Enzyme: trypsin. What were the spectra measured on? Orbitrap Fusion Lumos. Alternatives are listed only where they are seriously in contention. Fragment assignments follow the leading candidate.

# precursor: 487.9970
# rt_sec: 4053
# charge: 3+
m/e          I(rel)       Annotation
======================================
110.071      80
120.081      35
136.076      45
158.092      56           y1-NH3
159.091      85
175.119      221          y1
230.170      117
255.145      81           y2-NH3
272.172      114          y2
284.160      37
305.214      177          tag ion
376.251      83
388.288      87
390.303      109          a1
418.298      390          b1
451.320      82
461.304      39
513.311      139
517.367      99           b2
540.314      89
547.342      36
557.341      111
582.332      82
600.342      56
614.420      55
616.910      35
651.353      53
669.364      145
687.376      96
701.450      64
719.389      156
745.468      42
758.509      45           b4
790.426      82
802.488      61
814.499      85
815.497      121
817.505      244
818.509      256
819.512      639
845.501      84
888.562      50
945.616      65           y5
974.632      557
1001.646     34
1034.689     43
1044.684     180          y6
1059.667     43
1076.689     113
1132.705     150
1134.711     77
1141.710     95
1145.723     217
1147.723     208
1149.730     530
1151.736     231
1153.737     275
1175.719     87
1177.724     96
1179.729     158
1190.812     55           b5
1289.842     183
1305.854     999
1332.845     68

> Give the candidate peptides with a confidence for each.
  (tmtpro)-IVQLK(tmtpro)PR (98%)

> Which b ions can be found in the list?
b1, b2, b4 and b5.